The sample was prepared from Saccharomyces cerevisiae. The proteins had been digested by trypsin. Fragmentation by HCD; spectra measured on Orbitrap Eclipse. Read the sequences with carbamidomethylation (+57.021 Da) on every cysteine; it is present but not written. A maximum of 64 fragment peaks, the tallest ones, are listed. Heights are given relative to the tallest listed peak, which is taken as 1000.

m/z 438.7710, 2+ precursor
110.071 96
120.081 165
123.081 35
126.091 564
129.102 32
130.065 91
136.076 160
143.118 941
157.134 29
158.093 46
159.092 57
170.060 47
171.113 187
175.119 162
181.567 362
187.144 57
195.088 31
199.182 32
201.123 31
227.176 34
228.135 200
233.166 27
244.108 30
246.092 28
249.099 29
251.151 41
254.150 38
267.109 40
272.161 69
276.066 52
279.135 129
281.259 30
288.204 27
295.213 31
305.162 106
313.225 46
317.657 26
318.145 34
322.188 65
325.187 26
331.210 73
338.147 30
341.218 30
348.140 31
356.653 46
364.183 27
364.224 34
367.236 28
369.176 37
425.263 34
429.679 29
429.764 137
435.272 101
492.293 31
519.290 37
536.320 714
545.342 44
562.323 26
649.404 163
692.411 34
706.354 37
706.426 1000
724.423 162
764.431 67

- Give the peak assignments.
  706.426 is y6; 143.118 is a2; 536.320 is y4; 228.135 is b3; 171.113 is b2; 120.081 is F immonium; 649.404 is y5; 175.119 is y1; 429.764 is precursor-H2O 2+; 305.162 is y2-NH3; 435.272 is y3; 272.161 is internal GIT; 322.188 is y2; 158.093 is y1-NH3; 313.225 is a4; 254.150 is internal GIT-H2O; 519.290 is y4-NH3; 341.218 is b4

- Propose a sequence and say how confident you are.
  GLGITLFR - almost certain

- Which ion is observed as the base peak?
  The peak at m/z 706.426 is assigned to y6, which represents the last 6 residues (GITLFR), charge 1+.

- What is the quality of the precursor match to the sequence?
  The error is +5.2 ppm relative to the theoretical m/z of 438.7687.

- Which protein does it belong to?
  Mitochondrial ornithine transporter 1 (ORT1, Q12375), residues 267 to 274.